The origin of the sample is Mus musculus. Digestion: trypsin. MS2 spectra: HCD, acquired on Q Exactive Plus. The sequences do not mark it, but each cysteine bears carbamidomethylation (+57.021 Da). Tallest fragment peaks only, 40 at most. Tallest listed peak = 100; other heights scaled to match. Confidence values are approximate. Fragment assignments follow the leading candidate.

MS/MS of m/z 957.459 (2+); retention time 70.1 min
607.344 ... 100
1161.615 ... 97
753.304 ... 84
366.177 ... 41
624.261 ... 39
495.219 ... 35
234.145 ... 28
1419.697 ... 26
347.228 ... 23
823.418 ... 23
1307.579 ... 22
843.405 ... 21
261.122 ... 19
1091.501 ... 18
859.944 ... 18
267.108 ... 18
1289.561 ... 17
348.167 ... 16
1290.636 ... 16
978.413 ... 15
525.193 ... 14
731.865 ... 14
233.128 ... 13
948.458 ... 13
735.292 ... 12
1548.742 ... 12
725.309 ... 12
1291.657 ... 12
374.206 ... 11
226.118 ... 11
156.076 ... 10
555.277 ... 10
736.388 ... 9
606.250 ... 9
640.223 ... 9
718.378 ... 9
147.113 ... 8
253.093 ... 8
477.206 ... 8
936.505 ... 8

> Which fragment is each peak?
- 147.11: y1
- 226.12: internal-PQ
- 233.13: internal-PY-CO
- 234.15: y2
- 253.09: internal-DH
- 261.12: internal-PY
- 267.11: internal-HE
- 347.23: y3
- 348.17: b3-H2O
- 366.18: b3
- 374.21: internal-PYL
- 477.21: b4-H2O
- 495.22: b4
- 525.19: internal-HEEE
- 555.28: internal-PQLSE
- 606.25: b5-H2O
- 607.34: y5
- 624.26: b5
- 718.38: y6-H2O
- 725.31: a6
- 735.29: b6-H2O
- 736.39: y6
- 753.30: b6
- 823.42: y7
- 843.41: y14 2+
- 936.51: y8
- 948.46: p-H2O 2+
- 978.41: b8
- 1091.50: b9
- 1161.62: y10
- 1289.56: b11-H2O
- 1307.58: b11
- 1419.70: y12
- 1548.74: y13

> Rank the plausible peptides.
LDHEEEPQLSEPYLSK
Est. probability: 0.99
Not ruled out: n/a